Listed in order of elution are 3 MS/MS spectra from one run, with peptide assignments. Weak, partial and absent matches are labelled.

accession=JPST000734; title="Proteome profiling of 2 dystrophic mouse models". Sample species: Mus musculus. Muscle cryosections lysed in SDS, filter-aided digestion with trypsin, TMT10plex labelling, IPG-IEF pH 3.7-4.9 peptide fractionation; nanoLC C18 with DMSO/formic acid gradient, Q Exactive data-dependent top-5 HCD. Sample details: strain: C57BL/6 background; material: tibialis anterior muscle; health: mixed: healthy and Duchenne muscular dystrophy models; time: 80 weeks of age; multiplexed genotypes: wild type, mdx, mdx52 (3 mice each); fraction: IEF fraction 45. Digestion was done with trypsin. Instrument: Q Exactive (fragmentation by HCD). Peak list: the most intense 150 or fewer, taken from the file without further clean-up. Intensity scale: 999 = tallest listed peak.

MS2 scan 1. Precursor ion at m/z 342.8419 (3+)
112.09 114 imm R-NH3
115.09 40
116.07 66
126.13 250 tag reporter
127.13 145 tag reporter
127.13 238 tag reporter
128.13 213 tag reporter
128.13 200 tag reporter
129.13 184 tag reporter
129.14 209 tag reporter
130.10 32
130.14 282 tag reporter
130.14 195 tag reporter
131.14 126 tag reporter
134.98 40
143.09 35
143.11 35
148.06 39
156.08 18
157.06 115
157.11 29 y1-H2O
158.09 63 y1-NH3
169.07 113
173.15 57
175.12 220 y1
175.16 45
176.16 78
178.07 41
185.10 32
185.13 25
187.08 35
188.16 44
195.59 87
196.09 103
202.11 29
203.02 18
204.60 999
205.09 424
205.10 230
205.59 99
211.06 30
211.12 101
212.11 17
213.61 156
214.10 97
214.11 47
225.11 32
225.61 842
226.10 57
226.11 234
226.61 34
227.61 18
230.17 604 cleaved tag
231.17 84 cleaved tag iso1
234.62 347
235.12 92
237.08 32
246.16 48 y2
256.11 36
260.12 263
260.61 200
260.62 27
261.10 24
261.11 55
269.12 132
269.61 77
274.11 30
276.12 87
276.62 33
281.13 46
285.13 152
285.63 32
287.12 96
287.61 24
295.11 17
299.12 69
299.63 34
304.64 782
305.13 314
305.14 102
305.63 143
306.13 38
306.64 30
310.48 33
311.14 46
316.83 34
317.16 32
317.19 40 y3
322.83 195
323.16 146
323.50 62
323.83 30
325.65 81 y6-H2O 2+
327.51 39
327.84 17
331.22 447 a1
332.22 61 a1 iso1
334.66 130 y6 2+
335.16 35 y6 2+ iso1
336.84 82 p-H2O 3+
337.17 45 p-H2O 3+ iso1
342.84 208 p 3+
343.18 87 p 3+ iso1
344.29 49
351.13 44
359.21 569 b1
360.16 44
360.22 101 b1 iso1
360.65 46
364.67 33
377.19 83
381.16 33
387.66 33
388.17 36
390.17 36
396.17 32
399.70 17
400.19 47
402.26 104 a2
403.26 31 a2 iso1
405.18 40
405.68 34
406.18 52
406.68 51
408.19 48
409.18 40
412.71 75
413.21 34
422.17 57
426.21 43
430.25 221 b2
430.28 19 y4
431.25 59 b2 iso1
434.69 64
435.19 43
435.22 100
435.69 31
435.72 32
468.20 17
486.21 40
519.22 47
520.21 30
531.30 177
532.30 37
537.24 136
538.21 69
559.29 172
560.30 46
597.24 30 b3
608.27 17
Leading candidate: (tmt)-EAELAAR + a calcium ion in place of two protons (+37.947 Da) (site open) - 90%
Measured neutral mass: 1025.504 Da

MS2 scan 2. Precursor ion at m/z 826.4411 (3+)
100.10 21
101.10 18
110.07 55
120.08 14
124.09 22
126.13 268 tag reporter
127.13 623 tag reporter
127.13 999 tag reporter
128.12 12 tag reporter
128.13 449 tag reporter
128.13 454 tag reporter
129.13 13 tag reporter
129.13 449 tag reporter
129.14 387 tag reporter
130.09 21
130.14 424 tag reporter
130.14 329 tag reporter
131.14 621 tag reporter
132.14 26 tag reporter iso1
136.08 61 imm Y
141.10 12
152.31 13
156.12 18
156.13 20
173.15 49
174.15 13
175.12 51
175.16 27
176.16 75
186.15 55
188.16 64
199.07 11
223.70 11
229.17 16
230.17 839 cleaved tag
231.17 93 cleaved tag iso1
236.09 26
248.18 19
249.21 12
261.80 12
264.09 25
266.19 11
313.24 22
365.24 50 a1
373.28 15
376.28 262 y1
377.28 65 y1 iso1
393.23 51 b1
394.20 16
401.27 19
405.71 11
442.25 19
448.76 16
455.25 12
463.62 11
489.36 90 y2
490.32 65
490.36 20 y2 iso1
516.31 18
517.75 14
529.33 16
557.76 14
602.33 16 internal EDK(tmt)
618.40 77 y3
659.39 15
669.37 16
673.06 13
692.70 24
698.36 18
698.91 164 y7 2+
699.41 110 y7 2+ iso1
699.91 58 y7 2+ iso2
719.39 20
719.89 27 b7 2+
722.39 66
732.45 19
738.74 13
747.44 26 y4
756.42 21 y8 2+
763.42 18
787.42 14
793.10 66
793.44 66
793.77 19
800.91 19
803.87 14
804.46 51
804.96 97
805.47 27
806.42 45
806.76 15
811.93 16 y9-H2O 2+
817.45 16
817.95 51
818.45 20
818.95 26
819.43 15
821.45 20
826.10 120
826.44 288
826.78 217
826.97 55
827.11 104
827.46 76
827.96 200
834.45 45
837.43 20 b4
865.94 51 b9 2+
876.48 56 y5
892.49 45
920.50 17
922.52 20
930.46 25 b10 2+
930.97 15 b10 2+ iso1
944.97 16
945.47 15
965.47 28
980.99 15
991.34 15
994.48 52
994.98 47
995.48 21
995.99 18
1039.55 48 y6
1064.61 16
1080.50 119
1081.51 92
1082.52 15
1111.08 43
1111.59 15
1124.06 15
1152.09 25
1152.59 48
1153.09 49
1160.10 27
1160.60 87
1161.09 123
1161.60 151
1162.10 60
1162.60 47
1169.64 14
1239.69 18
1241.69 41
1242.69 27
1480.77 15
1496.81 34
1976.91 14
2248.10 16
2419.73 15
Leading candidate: (tmt)-YSEK(succ)EDK(tmt)YEEEIK(tmt) - 80% or another sequence or form - 20%
Measured neutral mass: 2476.301 Da

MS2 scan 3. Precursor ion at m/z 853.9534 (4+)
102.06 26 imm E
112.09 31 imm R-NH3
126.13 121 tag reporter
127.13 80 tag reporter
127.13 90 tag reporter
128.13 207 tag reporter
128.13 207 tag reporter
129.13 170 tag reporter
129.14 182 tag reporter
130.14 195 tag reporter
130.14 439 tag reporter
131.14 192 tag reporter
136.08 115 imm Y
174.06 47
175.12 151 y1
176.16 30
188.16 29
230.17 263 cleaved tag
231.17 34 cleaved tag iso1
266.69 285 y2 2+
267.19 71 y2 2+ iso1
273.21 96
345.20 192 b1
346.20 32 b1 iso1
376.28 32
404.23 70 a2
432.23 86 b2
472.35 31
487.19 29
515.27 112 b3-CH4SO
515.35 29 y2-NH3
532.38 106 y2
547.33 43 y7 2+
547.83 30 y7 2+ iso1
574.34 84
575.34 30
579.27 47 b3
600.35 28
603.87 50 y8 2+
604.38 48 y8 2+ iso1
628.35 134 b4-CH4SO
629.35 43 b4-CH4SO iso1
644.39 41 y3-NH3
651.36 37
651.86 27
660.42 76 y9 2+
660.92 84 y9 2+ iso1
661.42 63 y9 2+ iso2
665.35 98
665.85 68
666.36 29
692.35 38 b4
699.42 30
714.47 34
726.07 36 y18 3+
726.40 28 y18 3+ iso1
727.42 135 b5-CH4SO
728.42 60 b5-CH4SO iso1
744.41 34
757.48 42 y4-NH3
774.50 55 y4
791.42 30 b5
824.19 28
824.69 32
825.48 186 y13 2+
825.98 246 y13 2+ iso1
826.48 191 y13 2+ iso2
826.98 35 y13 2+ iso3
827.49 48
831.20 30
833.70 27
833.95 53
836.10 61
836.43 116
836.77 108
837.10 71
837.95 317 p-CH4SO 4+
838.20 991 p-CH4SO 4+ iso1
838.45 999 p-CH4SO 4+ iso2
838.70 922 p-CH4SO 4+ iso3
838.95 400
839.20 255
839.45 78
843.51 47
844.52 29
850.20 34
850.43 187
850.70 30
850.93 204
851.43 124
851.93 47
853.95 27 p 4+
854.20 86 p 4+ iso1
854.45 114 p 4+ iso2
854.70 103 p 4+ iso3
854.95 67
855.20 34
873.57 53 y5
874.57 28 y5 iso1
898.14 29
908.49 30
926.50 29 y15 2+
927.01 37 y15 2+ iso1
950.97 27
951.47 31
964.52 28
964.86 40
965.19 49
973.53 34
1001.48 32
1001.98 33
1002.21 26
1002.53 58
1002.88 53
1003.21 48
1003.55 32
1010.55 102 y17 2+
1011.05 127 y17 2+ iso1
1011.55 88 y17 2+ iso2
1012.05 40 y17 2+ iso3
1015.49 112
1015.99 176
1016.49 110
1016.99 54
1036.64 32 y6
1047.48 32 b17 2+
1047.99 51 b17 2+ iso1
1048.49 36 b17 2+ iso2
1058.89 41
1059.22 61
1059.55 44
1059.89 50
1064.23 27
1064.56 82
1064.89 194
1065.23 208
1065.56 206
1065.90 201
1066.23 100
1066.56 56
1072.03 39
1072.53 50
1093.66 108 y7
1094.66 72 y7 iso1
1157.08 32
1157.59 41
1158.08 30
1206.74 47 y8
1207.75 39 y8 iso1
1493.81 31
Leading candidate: (tmt)-DSM(ox)IVVW(diox)ERPASDGGSEILGYVLEK(tmt)R - 85% or another sequence or form - 15%
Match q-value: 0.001
Protein: Titin (Ttn, A2ASS6)
Measured neutral mass: 3411.784 Da
Order not fixed by the main ion series: V6-E8, P10-A11, S12-D13, G14-E17, L23-E24